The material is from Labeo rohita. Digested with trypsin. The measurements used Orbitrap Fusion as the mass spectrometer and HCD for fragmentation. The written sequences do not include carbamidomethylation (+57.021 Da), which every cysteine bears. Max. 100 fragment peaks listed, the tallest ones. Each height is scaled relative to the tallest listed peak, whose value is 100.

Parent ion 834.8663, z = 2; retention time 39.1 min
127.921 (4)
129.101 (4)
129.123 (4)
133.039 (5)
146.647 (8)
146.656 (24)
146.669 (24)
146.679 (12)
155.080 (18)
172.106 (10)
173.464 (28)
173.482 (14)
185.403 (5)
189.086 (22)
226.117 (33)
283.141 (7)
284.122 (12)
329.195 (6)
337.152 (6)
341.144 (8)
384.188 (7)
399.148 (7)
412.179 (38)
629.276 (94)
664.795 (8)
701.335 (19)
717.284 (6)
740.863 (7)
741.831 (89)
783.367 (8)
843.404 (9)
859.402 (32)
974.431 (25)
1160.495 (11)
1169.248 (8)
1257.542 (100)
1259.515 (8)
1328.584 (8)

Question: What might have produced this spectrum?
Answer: GEPGAPGEN(deam)GTP(ox)GAMGPR
Posterior probability: 0.85
Next best: GEPGAPGEN(deam)GTPGAM(ox)GPR 0.10

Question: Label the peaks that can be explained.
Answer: 1257.542 [y13], 629.276 [y13(2+)], 741.831 [y16(2+)], 412.179 [b5], 226.117 [PGA internal], 859.402 [y9], 974.431 [y10], 701.335 [y7], 155.080 [PG internal], 284.122 [b3], 1160.495 [y12], 664.795 [y14(2+)], 1328.584 [y14], 341.144 [b4], 283.141 [GAPG internal], 399.148 [PGEN(deam) internal], 384.188 [a5], 329.195 [y3]